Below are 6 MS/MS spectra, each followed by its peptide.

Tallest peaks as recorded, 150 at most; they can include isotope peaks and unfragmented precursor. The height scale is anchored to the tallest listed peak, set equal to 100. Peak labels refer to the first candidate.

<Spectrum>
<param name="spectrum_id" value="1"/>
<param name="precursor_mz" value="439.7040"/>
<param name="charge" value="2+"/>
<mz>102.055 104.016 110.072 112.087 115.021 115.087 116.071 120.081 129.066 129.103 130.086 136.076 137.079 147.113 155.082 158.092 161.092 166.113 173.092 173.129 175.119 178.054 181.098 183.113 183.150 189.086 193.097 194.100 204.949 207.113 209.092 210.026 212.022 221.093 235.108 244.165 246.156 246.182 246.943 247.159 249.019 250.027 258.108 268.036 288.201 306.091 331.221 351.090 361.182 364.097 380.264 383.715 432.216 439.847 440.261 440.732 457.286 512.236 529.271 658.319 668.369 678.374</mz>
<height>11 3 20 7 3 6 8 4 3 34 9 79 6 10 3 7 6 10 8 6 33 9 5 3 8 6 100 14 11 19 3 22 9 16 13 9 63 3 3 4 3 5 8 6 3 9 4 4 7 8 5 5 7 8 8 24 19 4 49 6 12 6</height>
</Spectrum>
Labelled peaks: a2 = 193.097, imm(Y) = 136.076, y2 = 246.156, y5 = 529.271, y1 = 175.119, b2 = 221.093, a2 M+1 = 194.100, imm(E) = 102.055, int(ADA) = 258.108, y4 = 432.216, y1-17 = 158.092, imm(R-17) = 112.087, y3 = 361.182, y6 = 658.319, imm(Y) M+1 = 137.079, y2 M+1 = 247.159
Assignment: GYEPADAR
Posterior probability: 0.99

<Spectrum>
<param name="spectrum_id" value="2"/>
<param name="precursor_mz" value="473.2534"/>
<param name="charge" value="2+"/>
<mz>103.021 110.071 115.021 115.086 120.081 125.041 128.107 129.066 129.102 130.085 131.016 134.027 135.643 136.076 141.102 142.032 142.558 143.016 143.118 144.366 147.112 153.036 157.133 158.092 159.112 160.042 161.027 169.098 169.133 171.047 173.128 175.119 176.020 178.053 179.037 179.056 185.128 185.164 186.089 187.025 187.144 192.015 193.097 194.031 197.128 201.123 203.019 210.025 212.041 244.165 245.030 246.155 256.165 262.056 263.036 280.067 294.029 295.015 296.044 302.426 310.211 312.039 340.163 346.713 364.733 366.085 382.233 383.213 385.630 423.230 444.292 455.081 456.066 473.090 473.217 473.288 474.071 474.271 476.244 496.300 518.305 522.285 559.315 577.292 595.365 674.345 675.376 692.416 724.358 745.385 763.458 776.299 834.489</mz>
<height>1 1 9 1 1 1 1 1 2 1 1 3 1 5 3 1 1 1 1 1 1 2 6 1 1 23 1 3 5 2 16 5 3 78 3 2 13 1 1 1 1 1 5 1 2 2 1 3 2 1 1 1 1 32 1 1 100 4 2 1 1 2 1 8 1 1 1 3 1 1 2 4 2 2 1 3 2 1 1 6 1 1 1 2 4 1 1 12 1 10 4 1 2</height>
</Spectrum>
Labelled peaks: a2 = 173.128, y7 = 745.385, y1 = 175.119, b2 = 201.123, y4 = 444.292, y5 = 559.315, y6 = 674.345, y1-17 = 158.092, a3 = 244.165
Assignment: SIADDAVVR
Posterior probability: 0.90

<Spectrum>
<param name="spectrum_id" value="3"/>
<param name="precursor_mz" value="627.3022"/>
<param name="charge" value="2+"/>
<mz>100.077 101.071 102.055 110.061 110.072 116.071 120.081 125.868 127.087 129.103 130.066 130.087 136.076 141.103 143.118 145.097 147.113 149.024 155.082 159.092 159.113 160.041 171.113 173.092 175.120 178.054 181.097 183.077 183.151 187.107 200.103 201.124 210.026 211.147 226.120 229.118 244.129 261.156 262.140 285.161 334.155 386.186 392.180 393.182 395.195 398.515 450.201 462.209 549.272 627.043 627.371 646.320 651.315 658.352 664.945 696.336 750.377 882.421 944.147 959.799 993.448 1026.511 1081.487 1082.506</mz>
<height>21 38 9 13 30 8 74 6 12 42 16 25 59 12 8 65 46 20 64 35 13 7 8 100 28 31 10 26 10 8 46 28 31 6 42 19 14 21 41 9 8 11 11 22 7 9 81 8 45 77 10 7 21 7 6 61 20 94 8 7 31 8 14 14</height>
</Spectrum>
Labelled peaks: b2 = 173.092, y7 = 882.421, y4 = 450.201, imm(F) = 120.081, a2 = 145.097, b2-18 = 155.082, y6 = 696.336, int(AQ) = 200.103, y1 = 147.113, y5 = 549.272, b3-18 = 226.120, y1-18 = 129.103, y2 = 262.140, imm(Q) = 101.071, imm(W) = 159.092, y8-17 = 993.448, y1-17 = 130.087, y3 = 393.182, b3 = 244.129, int(WF) = 334.155
Assignment: ATAQWFVGMDK
Posterior probability: 0.99

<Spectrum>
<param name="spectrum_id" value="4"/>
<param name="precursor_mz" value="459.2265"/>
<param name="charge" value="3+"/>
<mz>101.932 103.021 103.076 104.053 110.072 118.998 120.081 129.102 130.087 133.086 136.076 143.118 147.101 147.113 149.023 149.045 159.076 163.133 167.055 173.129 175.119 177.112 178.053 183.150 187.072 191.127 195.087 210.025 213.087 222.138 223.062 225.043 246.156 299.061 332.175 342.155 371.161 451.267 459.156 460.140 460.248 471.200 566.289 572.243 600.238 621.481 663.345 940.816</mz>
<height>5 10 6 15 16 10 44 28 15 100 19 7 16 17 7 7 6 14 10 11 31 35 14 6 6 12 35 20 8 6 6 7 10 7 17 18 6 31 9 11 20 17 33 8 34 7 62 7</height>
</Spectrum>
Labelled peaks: y5 = 663.345, imm(F) = 120.081, b2 = 195.087, b5 = 600.238, y4 = 566.289, y3 = 451.267, y1 = 175.119, imm(Y) = 136.076, b3 = 342.155, y5^2 = 332.175, b4 = 471.200, imm(H) = 110.072, int(PD) = 213.087, a5 = 572.243
Assignment: GHFEELPDYLR
Posterior probability: 0.99

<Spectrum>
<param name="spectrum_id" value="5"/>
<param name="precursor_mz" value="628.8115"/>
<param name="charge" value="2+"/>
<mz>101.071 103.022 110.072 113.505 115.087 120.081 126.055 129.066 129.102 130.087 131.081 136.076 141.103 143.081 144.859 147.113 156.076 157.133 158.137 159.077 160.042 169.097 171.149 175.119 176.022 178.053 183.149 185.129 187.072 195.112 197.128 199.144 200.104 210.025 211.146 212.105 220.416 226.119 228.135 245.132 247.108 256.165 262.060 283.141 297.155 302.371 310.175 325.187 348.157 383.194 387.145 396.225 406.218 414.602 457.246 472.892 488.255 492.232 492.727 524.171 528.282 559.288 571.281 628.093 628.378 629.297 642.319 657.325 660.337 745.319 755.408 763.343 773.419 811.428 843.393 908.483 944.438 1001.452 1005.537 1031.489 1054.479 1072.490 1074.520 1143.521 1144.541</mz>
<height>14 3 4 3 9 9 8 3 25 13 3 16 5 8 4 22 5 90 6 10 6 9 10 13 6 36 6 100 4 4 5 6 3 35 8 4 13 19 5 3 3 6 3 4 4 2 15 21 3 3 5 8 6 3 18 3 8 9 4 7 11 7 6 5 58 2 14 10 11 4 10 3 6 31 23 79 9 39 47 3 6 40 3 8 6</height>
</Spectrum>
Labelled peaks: b2 = 185.129, a2 = 157.133, y10 = 1072.490, y9 = 1001.452, y1-18 = 129.102, y7 = 843.393, y1 = 147.113, y3 = 457.246, imm(Y) = 136.076, y2 = 310.175, int(AG-28) = 101.071, y1-17 = 130.087, y4 = 528.282, y5 = 657.325, int(GT) = 159.077, int(AA-28) = 115.087, imm(F) = 120.081, y8 = 944.438, y9-18^2 = 492.232, int(AA) = 143.081, b5-18 = 396.225, y11 = 1143.521, a2 M+1 = 158.137, b3 = 256.165, y10-18 = 1054.479, y9-17^2 = 492.727, int(GE) = 187.072, int(GT-28) = 131.081, int(AG) = 129.066, int(AAG) = 200.104, int(EAF) = 348.157
Assignment: LAAGTGEEAFYK
Posterior probability: 0.99

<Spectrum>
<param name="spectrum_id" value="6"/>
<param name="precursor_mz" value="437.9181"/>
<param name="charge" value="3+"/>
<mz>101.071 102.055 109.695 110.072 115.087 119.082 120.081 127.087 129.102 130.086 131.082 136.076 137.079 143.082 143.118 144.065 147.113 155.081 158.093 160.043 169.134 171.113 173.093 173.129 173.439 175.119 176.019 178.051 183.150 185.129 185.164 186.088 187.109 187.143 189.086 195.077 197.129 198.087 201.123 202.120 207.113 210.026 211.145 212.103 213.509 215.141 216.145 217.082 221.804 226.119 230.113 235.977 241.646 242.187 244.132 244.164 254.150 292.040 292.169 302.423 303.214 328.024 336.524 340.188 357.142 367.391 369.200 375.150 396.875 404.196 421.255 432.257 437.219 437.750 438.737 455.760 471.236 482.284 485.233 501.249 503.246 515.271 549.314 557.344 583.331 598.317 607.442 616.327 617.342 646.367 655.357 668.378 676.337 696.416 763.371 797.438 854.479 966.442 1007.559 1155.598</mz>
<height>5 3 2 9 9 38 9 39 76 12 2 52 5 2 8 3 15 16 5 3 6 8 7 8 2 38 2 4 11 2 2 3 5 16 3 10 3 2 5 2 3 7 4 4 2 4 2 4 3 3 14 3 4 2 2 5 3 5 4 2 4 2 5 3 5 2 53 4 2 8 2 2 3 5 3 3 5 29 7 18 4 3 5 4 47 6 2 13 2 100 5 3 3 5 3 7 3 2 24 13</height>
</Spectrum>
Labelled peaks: y3 = 369.200, y5 = 583.331, y1 = 175.119, y4 = 482.284, b6 = 616.327, imm(H) = 110.072, b6-18 = 598.317, y1-17 = 158.093, y6 = 696.416, int(DTGT) = 375.150, y5^2 = 292.169, y4^2 = 241.646, b3-17 = 340.188, y8 = 854.479, b2 = 242.187
Assignment: IKDTGTITLGHR
Posterior probability: 0.98

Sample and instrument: Proteins were digested with trypsin. The peptides were measured on Orbitrap Fusion. The peak lists were processed by MaxQuant, which moves fragments of known charge to their 1+ m/z.